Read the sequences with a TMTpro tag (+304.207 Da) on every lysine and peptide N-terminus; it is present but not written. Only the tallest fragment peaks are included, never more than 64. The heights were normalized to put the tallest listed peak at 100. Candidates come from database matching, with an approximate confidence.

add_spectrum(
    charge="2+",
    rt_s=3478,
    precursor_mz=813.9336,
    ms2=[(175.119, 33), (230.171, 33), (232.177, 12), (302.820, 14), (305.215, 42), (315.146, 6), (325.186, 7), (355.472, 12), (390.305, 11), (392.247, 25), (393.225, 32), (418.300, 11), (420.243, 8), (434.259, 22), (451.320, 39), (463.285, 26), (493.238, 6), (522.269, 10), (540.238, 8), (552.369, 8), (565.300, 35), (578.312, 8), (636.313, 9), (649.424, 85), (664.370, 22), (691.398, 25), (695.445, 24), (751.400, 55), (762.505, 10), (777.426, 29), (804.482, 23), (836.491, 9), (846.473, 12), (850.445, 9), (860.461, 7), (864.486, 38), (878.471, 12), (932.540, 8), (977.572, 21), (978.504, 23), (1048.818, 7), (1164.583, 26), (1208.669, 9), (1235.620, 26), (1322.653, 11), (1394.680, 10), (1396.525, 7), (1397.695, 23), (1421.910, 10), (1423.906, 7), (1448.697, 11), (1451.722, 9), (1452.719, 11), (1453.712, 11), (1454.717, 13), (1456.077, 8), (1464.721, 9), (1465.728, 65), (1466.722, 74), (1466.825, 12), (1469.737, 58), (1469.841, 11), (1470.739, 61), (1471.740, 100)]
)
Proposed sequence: SAWQTLNEFAR
How sure: 99%
Not ruled out: none
Calculated monoisotopic mass: 1625.8486 Da | Precursor error: +2.5 ppm | Share of listed intensity explained: 22% | Bonds covered: 9 of 10 | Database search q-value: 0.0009 | Protein match: SEC23-interacting protein (Sec23ip, Q6NZC7) | Species: Mus musculus | Order not shown by the fragments: F9-A10
Interpreted peaks: 175.119 -> y1 | 305.215 -> cleaved tag | 392.247 -> b1 | 393.225 -> y3 | 463.285 -> b2 | 522.269 -> y4 | 636.313 -> y5 | 777.426 -> b4 | 850.445 -> y7 | 860.461 -> b5-H2O | 878.471 -> b5 | 978.504 -> y8 | 1164.583 -> y9 | 1235.620 -> y10
Likely co-fragmented peptide: DASLLQPFK (2+, m/z 813.99): 451.320 -> y1 | 578.312 -> b3 | 691.398 -> b4 | 695.445 -> y3 | 804.482 -> b5 | 932.540 -> b6

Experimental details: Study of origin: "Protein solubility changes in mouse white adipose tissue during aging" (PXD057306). Source species: Mus musculus. The sample: run type: fraction series; material: white adipose tissue; fraction: basic pH reverse phase fraction 40. The proteins were cleaved with trypsin. Tandem mass spectra were obtained on Q Exactive HF by means of HCD fragmentation.